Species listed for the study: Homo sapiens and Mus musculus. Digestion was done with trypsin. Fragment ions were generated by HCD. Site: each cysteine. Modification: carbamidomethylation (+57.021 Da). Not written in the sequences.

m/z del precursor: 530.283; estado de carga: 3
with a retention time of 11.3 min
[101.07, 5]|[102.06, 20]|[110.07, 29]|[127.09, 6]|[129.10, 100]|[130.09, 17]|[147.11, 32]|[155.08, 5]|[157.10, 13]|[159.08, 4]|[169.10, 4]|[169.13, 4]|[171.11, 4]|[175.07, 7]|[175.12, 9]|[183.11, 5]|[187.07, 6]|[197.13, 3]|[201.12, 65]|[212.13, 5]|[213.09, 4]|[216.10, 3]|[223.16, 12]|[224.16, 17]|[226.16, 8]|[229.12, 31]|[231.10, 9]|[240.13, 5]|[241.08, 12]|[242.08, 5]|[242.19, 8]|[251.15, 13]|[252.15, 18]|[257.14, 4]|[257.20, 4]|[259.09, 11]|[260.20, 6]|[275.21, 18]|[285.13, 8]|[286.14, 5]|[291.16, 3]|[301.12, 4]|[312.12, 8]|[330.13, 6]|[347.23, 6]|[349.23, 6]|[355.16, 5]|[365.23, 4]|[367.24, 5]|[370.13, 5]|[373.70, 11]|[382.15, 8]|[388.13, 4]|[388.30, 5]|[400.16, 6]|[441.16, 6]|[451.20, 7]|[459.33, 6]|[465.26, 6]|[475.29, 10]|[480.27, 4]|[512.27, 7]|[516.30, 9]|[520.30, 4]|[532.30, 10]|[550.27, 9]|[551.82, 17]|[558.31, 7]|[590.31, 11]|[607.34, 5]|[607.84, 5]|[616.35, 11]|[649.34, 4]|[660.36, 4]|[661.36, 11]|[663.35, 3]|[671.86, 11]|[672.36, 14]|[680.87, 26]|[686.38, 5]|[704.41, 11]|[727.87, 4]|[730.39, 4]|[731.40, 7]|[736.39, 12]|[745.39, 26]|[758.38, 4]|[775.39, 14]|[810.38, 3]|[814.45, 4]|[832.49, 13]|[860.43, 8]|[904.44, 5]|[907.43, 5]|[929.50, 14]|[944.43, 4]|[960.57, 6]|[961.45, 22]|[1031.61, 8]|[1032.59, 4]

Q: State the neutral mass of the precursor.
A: Mass (neutral) 1587.827 Da, computed as (m/z − 1.00728) × 3.

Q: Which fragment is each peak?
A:
imm. Q 101.07
imm. E 102.06
y1-18 129.10
y1-17 130.09
y1 147.11
a2 201.12
b2 229.12
y2-18 257.20
y2 275.21
EEA-18 internal 312.12
EEA internal 330.13
EEE-18 internal 370.13
EEE internal 388.13
y3 388.30
y4 459.33
y9^2+ 516.30
y10^2+ 551.82
y11-18^2+ 607.34
y11-17^2+ 607.84
y11^2+ 616.35
y12-18^2+ 671.86
y12-18^2+ isotope 672.36
y12^2+ 680.87
y6 704.41
y13-18^2+ 736.39
y13^2+ 745.39
y8 960.57
y9 1031.61

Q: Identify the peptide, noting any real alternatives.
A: VEEEAAQKNMALKK, 99%
Probably mixed in: VGENADSQIK (2+), giving b2 157.10, y2 260.20, b3 286.14, y4 475.29, y6 661.36, y7 775.39, y8 904.44